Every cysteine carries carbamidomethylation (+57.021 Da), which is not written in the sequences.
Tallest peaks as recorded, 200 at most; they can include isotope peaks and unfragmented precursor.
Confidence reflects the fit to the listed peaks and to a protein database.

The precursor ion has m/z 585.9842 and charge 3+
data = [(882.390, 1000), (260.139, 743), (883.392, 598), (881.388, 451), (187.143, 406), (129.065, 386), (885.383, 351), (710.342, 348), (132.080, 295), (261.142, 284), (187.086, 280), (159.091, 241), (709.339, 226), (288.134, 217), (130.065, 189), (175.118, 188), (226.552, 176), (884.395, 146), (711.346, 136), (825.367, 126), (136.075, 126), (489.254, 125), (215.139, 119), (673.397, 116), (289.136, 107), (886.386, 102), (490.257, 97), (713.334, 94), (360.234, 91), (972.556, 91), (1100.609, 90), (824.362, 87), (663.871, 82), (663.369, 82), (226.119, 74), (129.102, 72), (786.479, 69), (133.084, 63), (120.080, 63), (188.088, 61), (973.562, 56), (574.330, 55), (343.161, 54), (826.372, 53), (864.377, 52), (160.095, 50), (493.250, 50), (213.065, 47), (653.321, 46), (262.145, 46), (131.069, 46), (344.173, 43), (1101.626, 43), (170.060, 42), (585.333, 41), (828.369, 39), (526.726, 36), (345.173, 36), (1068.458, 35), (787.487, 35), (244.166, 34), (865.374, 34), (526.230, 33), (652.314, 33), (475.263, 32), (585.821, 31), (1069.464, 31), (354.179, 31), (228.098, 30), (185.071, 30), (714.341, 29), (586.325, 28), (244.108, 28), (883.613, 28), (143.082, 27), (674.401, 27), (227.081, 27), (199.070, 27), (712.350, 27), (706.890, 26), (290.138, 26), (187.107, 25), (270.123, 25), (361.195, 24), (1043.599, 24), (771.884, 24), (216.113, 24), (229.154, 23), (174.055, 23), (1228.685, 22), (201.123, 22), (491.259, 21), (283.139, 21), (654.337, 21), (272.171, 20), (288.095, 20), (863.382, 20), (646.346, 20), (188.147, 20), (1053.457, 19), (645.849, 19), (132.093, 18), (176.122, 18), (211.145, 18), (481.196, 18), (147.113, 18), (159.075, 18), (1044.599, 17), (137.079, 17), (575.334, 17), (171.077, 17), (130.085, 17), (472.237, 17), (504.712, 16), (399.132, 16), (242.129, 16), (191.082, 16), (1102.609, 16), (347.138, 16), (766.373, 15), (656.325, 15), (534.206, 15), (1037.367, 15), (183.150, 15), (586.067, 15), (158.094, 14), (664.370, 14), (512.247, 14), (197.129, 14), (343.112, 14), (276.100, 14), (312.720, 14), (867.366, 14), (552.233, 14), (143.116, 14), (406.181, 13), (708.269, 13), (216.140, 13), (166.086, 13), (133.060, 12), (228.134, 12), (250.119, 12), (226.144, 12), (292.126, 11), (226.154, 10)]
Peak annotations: 158.094 y(1)-NH3; 159.091 imm. W; 160.095 imm. W M+1; 175.118 y(1); 176.122 y(1) M+1; 187.143 a(2); 188.147 a(2) M+1; 197.129 b(2)-H2O; 215.139 b(2); 216.140 b(2) M+1; 283.139 internal-PQG; 354.179 internal-PQGA; 360.234 y(3); 475.263 y(4); 574.330 y(5); 575.334 y(5) M+1; 656.325 b(6); 663.369 y(12)^2; 663.871 y(12)^2 M+1; 664.370 y(12)^2 M+2; 673.397 y(6); 674.401 y(6) M+1; 706.890 y(13)^2; 713.334 b(7); 714.341 b(7) M+1; 766.373 b(8)-H2O; 786.479 y(7); 787.487 y(7) M+1; 972.556 y(8); 973.562 y(8) M+1; 1043.599 y(9); 1044.599 y(9) M+1; 1100.609 y(10); 1228.685 y(11)
Top candidate: TLESPQGAWIVVN[+0.9840]GKR, very high, 99%
PTMs: deamidation on N13
Mass error: -0.4 ppm
Explained intensity: 20%
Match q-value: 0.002
Neutral mass: 1754.931 Da

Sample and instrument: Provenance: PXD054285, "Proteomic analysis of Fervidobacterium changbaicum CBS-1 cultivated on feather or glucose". Sample species: Fervidobacterium changbaicum. Experimental condition: strain: CBS-1; genome: CP026721. The protein sample was treated with trypsin for digestion. The mass spectrometer was Orbitrap Exploris 480.